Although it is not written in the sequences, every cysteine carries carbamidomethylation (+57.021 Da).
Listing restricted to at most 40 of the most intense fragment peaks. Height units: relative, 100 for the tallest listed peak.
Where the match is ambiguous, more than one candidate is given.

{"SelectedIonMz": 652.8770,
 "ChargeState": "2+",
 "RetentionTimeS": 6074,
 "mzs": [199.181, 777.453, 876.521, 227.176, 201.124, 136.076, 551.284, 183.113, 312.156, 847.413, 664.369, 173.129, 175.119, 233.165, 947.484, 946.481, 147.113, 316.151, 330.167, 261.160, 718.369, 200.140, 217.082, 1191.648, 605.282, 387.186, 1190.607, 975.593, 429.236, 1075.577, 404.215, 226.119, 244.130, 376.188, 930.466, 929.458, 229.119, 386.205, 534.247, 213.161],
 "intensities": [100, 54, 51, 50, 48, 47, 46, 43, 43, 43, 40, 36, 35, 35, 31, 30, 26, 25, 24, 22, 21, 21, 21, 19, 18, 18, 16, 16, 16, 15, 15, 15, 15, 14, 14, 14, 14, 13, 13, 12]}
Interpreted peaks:
147.11: y1 +K
404.22: y3 +QE
551.28: y4 +F
664.37: y5 +L
777.45: y6 +L
876.52: y7 +V
975.59: y8 +V
201.12: b2 +LS
330.17: b3 +E
429.24: b4 +V
386.21: y3-H2O
387.19: y3-NH3
183.11: b2-H2O
312.16: b3-H2O
173.13: a2
213.16: internal VL
217.08: internal SE
229.12: internal EV
233.17: internal LF-CO
261.16: internal LF
316.15: internal SEV
Proposed sequence: LSEVVLLFQEK - 99%
Modified residues: none
Chemical formula: C61H101N13O18
Monoisotopic mass: 1303.7388 Da
Mass error: +0.5 ppm
Intensity explained: 54%
Bond coverage: 8 of 10
Neutral mass: 1303.739 Da
Order taken from the database: L1-S2, Q9-E10
Looks chimeric with: LILFDYDKVELANMNR, charge 3, m/z 652.01; its peaks: y1 175.12, b2 227.18, y4 534.25, y5 605.28, y6 718.37, y7 847.41, y8 946.48

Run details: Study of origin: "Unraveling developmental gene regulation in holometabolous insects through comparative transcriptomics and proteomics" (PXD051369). Species of origin: Bombyx mori. The sample: material: whole animal; time: pupa, day 3 post-pupation; stage: pupa. Digestion enzyme: trypsin. The fragmentation method was HCD, and the measurements were made on Orbitrap Exploris 480.